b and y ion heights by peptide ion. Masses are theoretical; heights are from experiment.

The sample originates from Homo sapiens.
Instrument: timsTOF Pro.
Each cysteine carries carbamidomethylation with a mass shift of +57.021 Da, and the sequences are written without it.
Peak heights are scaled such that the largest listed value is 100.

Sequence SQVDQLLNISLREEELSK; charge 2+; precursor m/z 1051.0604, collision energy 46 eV
mz 234.145; h 20; label y2
mz 315.166; h 45; label b3
mz 347.229; h 54; label y3
mz 430.193; h 25; label b4
mz 476.271; h 72; label y4
mz 558.252; h 100; label b5
mz 671.336; h 47; label b6
mz 734.357; h 40; label y6
mz 784.420; h 71; label b7
mz 890.458; h 32; label y7
mz 1003.542; h 19; label y8
mz 1090.574; h 36; label y9
mz 1317.701; h 48; label y11
mz 1430.785; h 37; label y12

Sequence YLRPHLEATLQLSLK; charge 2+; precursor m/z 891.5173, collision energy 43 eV
mz 260.197; h 100; label y2
mz 347.229; h 76; label y3
mz 433.256; h 57; label b3
mz 460.313; h 93; label y4
mz 588.372; h 72; label y5
mz 780.452; h 78; label b6
mz 873.540; h 46; label y8
mz 909.494; h 31; label b7
mz 980.531; h 16; label b8
mz 1081.579; h 49; label b9
mz 1115.667; h 48; label y10
mz 1194.663; h 41; label b10
mz 1322.722; h 84; label b11
mz 1349.779; h 33; label y12

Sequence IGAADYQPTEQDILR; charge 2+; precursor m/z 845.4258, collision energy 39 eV
mz 242.150; h 17; label b3
mz 288.203; h 19; label y2
mz 313.187; h 21; label b4
mz 401.287; h 14; label y3
mz 428.214; h 26; label b5
mz 516.314; h 21; label y4
mz 591.277; h 19; label b6
mz 644.373; h 12; label y5
mz 719.336; h 38; label b7
mz 773.415; h 3; label y6
mz 816.389; h 25; label b8
mz 874.463; h 20; label y7
mz 971.516; h 100; label y8
mz 1099.574; h 21; label y9
mz 1262.638; h 15; label y10
mz 1377.664; h 10; label y11
mz 1448.702; h 18; label y12

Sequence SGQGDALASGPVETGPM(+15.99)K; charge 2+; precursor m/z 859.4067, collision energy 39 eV
mz 445.168; h 41; label b5
mz 448.222; h 63; label y4
mz 516.205; h 40; label b6
mz 549.270; h 100; label y5
mz 629.289; h 34; label b7
mz 678.313; h 53; label y6
mz 700.326; h 57; label b8
mz 787.358; h 61; label b9
mz 844.380; h 43; label b10
mz 874.434; h 23; label y8
mz 931.455; h 54; label y9
mz 1018.487; h 25; label y10
mz 1040.501; h 14; label b12
mz 1089.525; h 65; label y11
mz 1202.609; h 48; label y12
mz 1270.591; h 12; label b14
mz 1327.612; h 26; label b15

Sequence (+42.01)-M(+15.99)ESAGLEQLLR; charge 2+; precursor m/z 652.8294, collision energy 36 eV
mz 190.053; h 27; label b1
mz 288.203; h 20; label y2
mz 319.096; h 19; label b2
mz 401.287; h 22; label y3
mz 406.128; h 32; label b3
mz 477.165; h 13; label b4
mz 529.346; h 24; label y4
mz 534.186; h 20; label b5
mz 647.271; h 26; label b6
mz 658.388; h 100; label y5
mz 771.472; h 18; label y6
mz 776.313; h 18; label b7
mz 828.494; h 69; label y7
mz 899.531; h 28; label y8
mz 904.372; h 16; label b8
mz 986.563; h 37; label y9
mz 1017.456; h 12; label b9
mz 1115.605; h 35; label y10
mz 1130.540; h 19; label b10

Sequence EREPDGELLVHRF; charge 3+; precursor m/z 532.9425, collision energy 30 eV
mz 230.127; h 74; label y3(2+)
mz 286.151; h 63; label b2
mz 415.194; h 59; label b3
mz 459.246; h 22; label y3
mz 558.315; h 55; label y4
mz 627.273; h 11; label b5
mz 638.320; h 28; label b11(2+)
mz 671.399; h 46; label y5
mz 684.295; h 57; label b6
mz 784.483; h 45; label y6
mz 813.337; h 100; label b7
mz 926.421; h 73; label b8

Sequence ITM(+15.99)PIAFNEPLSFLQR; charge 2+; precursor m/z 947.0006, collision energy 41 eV
mz 215.139; h 74; label b2
mz 362.174; h 70; label b3
mz 416.262; h 81; label y3
mz 459.227; h 76; label b4
mz 563.330; h 64; label y4
mz 572.311; h 100; label b5
mz 643.348; h 65; label b6
mz 650.362; h 78; label y5
mz 790.417; h 11; label b7
mz 860.499; h 64; label y7
mz 904.460; h 73; label b8
mz 989.541; h 45; label y8
mz 1033.502; h 45; label b9
mz 1103.584; h 52; label y9
mz 1243.639; h 23; label b11
mz 1250.653; h 53; label y10
mz 1321.690; h 91; label y11
mz 1330.671; h 25; label b12
mz 1434.774; h 24; label y12
mz 1531.827; h 12; label y13

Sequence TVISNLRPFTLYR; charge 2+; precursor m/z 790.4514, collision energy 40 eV
mz 201.123; h 81; label b2
mz 338.182; h 100; label y2
mz 451.266; h 97; label y3
mz 552.314; h 65; label y4
mz 628.366; h 32; label b6
mz 784.468; h 56; label b7
mz 796.435; h 66; label y6
mz 1028.589; h 13; label b9
mz 1242.720; h 77; label b11
mz 1266.695; h 72; label y10
mz 1379.779; h 35; label y11

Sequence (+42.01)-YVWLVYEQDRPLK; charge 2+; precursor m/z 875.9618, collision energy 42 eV
mz 305.150; h 41; label b2
mz 491.229; h 77; label b3
mz 513.351; h 15; label y4
mz 604.313; h 100; label b4
mz 628.378; h 15; label y5
mz 703.381; h 27; label b5
mz 756.436; h 17; label y6
mz 866.445; h 9; label b6
mz 885.479; h 38; label y7
mz 1048.542; h 48; label y8
mz 1147.611; h 17; label y9
mz 1260.695; h 7; label y10
mz 1394.674; h 40; label b10
mz 1446.774; h 28; label y11

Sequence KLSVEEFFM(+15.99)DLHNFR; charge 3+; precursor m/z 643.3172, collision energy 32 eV
mz 287.148; h 50; label y4(2+)
mz 322.187; h 27; label y2
mz 329.218; h 34; label b3
mz 401.204; h 44; label y6(2+)
mz 428.287; h 19; label b4
mz 436.230; h 38; label y3
mz 474.721; h 52; label y7(2+)
mz 548.256; h 38; label y8(2+)
mz 557.329; h 14; label b5
mz 564.276; h 39; label b9(2+)
mz 573.289; h 100; label y4
mz 621.789; h 31; label b10(2+)
mz 621.790; h 56; label y9(2+)
mz 686.311; h 58; label y10(2+)
mz 686.372; h 42; label b6
mz 686.373; h 54; label y5
mz 746.861; h 42; label b12(2+)
mz 750.832; h 41; label y11(2+)
mz 800.367; h 17; label y12(2+)
mz 801.400; h 30; label y6
mz 803.882; h 26; label b13(2+)
mz 833.440; h 32; label b7
mz 843.883; h 44; label y13(2+)
mz 900.425; h 34; label y14(2+)
mz 948.436; h 40; label y7
mz 980.509; h 24; label b8
mz 1095.504; h 16; label y8
mz 1242.572; h 34; label y9

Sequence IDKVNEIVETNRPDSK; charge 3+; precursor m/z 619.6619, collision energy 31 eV
mz 229.118; h 34; label b2
mz 234.145; h 52; label y2
mz 301.666; h 15; label y5(2+)
mz 350.187; h 42; label b6(2+)
mz 357.213; h 37; label b3
mz 406.729; h 21; label b7(2+)
mz 409.212; h 32; label y7(2+)
mz 446.225; h 50; label y4
mz 456.282; h 63; label b4
mz 473.733; h 50; label y8(2+)
mz 523.267; h 34; label y9(2+)
mz 570.325; h 23; label b5
mz 571.309; h 31; label b10(2+)
mz 579.809; h 23; label y10(2+)
mz 602.326; h 18; label y5
mz 628.330; h 29; label b11(2+)
mz 644.331; h 30; label y11(2+)
mz 699.367; h 70; label b6
mz 701.352; h 100; label y12(2+)
mz 706.381; h 19; label b12(2+)
mz 716.369; h 44; label y6
mz 750.886; h 54; label y13(2+)
mz 812.420; h 26; label b14(2+)
mz 812.451; h 20; label b7
mz 814.934; h 18; label y14(2+)
mz 817.416; h 38; label y7
mz 855.936; h 22; label b15(2+)
mz 872.447; h 62; label y15(2+)
mz 911.520; h 9; label b8
mz 946.459; h 43; label y8
mz 1040.562; h 13; label b9
mz 1045.527; h 33; label y9
mz 1141.610; h 14; label b10
mz 1158.611; h 12; label y10
mz 1287.654; h 3; label y11
mz 1401.697; h 4; label y12
mz 1500.765; h 17; label y13

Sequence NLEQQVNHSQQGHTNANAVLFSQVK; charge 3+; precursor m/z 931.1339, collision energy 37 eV
mz 228.134; h 91; label b2
mz 357.177; h 89; label b3
mz 608.340; h 54; label y5
mz 613.294; h 14; label b5
mz 712.362; h 55; label b6
mz 721.424; h 35; label y6
mz 820.493; h 43; label y7
mz 891.530; h 34; label y8
mz 893.914; h 100; label b16(2+)
mz 1035.989; h 67; label b19(2+)
mz 1040.520; h 77; label y19(2+)
mz 1050.496; h 34; label b9
mz 1154.083; h 12; label y21(2+)
mz 1166.065; h 52; label b21(2+)
mz 1178.555; h 48; label b10
mz 1190.653; h 69; label y11

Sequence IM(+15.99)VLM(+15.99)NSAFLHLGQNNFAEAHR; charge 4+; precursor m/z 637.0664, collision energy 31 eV
mz 261.127; h 88; label b2
mz 292.151; h 82; label y5(2+)
mz 312.178; h 63; label y2
mz 360.195; h 83; label b3
mz 383.215; h 76; label y3
mz 473.279; h 62; label b4
mz 512.258; h 97; label y4
mz 543.757; h 17; label y9(2+)
mz 583.295; h 93; label y5
mz 620.315; h 34; label b5
mz 628.810; h 30; label y11(2+)
mz 697.340; h 69; label y12(2+)
mz 730.363; h 100; label y6
mz 730.375; h 47; label b13(2+)
mz 734.358; h 60; label b6
mz 753.882; h 36; label y13(2+)
mz 794.405; h 37; label b14(2+)
mz 821.390; h 57; label b7
mz 827.416; h 50; label y14(2+)
mz 844.406; h 33; label y7
mz 851.426; h 57; label b15(2+)
mz 862.934; h 69; label y15(2+)
mz 892.427; h 10; label b8
mz 906.450; h 61; label y16(2+)
mz 908.448; h 30; label b16(2+)
mz 958.449; h 22; label y8
mz 963.472; h 24; label y17(2+)
mz 1036.990; h 55; label y18(2+)
mz 1093.532; h 44; label y19(2+)
mz 1143.529; h 21; label y10
mz 1256.613; h 19; label y11
mz 1506.756; h 9; label y13